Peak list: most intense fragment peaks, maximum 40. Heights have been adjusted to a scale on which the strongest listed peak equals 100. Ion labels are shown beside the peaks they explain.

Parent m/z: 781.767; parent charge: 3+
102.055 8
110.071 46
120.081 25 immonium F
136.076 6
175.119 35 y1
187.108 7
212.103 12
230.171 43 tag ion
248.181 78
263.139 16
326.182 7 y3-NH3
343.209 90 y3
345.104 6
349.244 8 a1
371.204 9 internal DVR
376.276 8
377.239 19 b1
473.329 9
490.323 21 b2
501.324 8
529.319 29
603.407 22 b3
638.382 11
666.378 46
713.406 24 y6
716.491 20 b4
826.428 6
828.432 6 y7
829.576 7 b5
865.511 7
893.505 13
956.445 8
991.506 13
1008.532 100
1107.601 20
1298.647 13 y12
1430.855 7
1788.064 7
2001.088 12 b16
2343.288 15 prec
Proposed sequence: (+229.16)-FLILITDGVAQDDVRDPAR 0.99
Chemical formula: C101[13C]4H172N27[15N]O32
Theoretical neutral mass: 2342.2797 Da
Backbone bonds with an ion: 10 of 18
Taxon: Homo sapiens
Order taken from the database: T6-D7, G8-D12, V14-D16, P17-A18

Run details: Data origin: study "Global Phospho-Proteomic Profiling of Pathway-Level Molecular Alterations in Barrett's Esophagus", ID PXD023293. Source organism: Homo sapiens. Proteins were proteolysed with trypsin. The peptides were measured on Q Exactive HF-X. Multiply charged fragments may be listed at their singly charged m/z, since the data were charge-deconvoluted.